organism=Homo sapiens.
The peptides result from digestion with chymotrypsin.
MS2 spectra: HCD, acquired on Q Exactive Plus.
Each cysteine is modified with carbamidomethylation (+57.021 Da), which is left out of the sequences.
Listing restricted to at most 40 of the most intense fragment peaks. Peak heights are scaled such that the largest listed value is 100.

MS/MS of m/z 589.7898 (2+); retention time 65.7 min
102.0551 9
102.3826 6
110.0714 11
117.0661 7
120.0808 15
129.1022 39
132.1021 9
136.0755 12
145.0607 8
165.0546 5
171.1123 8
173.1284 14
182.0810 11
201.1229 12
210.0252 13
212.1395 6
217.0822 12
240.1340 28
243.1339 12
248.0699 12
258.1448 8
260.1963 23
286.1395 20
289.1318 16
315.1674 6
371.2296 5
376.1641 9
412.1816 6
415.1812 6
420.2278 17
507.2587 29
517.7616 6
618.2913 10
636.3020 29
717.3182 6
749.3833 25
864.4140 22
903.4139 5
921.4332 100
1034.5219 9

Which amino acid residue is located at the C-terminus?
That is leucine or isoleucine (L/I).

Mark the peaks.
y1 +L = 132.1021, y2 +K = 260.1963, y3 +C = 420.2278, y4 +S = 507.2587, y5 +E = 636.3020, y6 +I = 749.3833, y7 +D = 864.4140, y8 +G = 921.4332, y9 +I = 1034.5219, y9++ = 517.7616, b2 +GS = 145.0607, b3 +I = 258.1448, b4 +G = 315.1674, y5-H2O = 618.2913, b3-H2O = 240.1340, b5-H2O = 412.1816, a2 = 117.0661, int(IG) = 171.1123, int(SI-CO) = 173.1284, int(SI) = 201.1229, int(ES) = 217.0822, int(IE) = 243.1339, int(SC) = 248.0699, int(IGD) = 286.1395, int(CK) = 289.1318, int(SCK) = 376.1641, int(GDIE) = 415.1812, imm. E = 102.0551

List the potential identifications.
GSIGDIESCKL
Conf.: 0.99